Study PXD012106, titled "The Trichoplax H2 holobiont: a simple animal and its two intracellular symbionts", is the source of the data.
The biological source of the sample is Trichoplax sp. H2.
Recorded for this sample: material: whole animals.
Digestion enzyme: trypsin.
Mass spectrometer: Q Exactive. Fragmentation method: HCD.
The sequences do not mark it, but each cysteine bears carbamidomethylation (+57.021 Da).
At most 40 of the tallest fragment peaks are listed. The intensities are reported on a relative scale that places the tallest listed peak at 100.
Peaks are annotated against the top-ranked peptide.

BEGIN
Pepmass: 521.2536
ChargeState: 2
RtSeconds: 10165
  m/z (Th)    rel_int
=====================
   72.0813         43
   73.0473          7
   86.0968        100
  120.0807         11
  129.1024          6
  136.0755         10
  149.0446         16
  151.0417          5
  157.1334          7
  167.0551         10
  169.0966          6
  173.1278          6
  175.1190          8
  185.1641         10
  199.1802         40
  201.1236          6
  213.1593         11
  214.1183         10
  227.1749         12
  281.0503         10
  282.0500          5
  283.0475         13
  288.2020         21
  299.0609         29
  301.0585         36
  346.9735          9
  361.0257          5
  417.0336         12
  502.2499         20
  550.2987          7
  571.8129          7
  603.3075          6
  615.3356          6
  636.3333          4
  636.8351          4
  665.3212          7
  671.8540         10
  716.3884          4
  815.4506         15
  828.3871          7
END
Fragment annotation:
immonium L/I: 86.0968
immonium V: 72.0813
y2: 288.2020
immonium F: 120.0807
immonium Y: 136.0755
b2: 214.1183
y1: 175.1190
y4: 550.2987
y5: 665.3212
y6: 828.3871
Suggested sequence: VNYDFDLR (secure)
PTMs: none; Chemical formula: C47H68N12O15; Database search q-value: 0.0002; Order not fixed by the main ion series: V1-N2, F5-D6